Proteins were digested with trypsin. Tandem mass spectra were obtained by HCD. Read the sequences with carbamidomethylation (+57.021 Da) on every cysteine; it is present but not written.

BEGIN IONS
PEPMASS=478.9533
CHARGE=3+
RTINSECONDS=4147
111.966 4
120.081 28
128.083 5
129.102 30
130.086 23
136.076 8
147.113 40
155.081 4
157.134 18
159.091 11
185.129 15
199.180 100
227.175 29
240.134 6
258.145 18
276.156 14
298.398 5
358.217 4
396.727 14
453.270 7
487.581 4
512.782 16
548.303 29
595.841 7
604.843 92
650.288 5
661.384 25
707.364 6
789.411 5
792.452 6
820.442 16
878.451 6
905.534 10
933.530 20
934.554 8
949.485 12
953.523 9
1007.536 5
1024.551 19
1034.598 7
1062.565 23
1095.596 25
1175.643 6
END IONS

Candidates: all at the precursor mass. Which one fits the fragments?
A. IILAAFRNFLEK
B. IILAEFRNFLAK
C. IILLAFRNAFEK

A = IILAAFRNFLEK. Number of matched b and y ions: 10 for A, 8 for B and 7 for C.

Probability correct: 99%
Matched peaks:
mz,ion
120.081,F immonium
129.102,y1-18
130.086,y1-17
147.113,y1
157.134,internal-LA-28
185.129,internal-LA
199.180,a2
227.175,b2
258.145,y2-18
276.156,y2
512.782,y8^2
548.303,y9^2
595.841,y10-18^2
604.843,y10^2
661.384,y11^2
953.523,y7
1007.536,y8-17
1024.551,y8
1095.596,y9